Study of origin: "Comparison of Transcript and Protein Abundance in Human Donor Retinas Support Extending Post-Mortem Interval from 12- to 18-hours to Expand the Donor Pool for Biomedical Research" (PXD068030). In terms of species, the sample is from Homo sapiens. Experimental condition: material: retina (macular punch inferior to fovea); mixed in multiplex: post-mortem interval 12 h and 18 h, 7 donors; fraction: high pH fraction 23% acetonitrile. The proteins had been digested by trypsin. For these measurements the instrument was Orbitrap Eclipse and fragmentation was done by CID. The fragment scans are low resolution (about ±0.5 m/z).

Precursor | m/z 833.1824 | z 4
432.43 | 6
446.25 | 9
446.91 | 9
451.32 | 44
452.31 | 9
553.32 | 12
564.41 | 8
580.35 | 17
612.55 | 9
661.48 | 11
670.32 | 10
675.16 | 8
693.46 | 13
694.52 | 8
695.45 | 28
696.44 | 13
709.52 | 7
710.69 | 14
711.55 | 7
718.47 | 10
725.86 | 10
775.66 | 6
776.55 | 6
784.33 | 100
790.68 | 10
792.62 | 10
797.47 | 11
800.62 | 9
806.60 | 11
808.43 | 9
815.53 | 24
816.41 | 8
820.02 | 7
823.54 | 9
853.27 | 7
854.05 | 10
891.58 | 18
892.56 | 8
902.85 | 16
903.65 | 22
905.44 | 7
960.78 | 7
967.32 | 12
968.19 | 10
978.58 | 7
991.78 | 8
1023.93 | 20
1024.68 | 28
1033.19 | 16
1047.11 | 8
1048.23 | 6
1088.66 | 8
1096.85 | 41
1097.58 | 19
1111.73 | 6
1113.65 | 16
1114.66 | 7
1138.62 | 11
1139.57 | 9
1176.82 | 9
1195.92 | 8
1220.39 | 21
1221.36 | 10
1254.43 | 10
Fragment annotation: y1 = 451.32, y2 = 580.35, y3 = 709.52, y4 = 823.54, y11(2+) = 790.68, y15(2+) = 991.78, y17(2+) = 1096.85, y18(2+) = 1176.82, y19(2+) = 1220.39, b3 = 695.45, b4 = 792.62, b5 = 891.58, b6 = 978.58, b7 = 1138.62, b16(2+) = 1047.11, b17(2+) = 1111.73, b20(2+) = 1254.43, y5-17 = 905.44, y1+i = 452.31, b3+i = 696.44, b5+i = 892.56, b7+i = 1139.57
Top candidate: [TMTpro]-VYQPVSC[Carbamidomethyl]PLSDLSENVESVVNEEK[TMTpro], 0.99
Modified residues: a TMTpro tag on the N-terminus, carbamidomethylation on C7 and a TMTpro tag on K24
Chemical formula: C132[13C]14H235N31[15N]4O50S
Error: +0.3 ppm
Backbone bonds with an ion: 13 of 23
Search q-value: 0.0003
From protein: Protein SCAF11 (SCAF11, Q99590)
Protein's organism: Homo sapiens
Measured neutral mass: 3328.700 Da
Order not shown by the fragments: V1-Q3, P8-L9, S10-S13, E14-V16, S18-V20